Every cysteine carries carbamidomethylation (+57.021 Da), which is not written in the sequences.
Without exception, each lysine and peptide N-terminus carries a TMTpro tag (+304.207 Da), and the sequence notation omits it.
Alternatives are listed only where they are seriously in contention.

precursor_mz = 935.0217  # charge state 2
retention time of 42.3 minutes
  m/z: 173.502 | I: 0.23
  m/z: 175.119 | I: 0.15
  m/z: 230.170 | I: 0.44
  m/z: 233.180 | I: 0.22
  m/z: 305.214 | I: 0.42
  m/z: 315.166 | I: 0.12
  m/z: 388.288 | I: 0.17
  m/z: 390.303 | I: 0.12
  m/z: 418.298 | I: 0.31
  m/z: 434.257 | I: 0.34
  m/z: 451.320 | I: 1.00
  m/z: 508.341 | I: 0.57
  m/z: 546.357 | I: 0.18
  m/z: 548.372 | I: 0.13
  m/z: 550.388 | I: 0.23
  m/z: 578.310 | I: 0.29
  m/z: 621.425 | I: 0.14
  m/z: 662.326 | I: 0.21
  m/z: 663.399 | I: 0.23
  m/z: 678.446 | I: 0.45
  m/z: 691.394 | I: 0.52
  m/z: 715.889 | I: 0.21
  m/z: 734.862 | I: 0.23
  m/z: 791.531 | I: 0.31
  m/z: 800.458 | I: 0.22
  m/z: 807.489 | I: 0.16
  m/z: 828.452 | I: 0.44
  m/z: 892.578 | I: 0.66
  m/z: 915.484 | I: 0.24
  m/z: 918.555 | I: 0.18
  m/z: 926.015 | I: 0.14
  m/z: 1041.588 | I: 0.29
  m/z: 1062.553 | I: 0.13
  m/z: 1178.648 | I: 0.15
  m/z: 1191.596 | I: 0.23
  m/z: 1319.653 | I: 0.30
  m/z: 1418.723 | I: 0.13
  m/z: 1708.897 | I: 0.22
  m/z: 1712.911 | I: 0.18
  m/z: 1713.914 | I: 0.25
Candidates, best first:
  ESGLHSFEQVK [0.99]
Elemental formula: C71[13C]14H135N17[15N]4O25; Explained intensity: 53%; Backbone bonds with an ion: 9 of 10; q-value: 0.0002; Order taken from the database: S2-G3
Labelled peaks:
305.214	whole tag
434.257	b1
451.320	y1
550.388	y2
578.310	b3
663.399	a4
678.446	y3
691.394	b4
800.458	a5
807.489	y4
828.452	b5
915.484	b6
926.015	p-H2O++
1041.588	y6
1062.553	b7
1178.648	y7
1191.596	b8
1319.653	b9
1418.723	b10

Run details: Biological source: Rattus norvegicus. The sample: material: whole brain. The digestion used trypsin. Mass spectrometer Orbitrap Fusion, fragmentation HCD.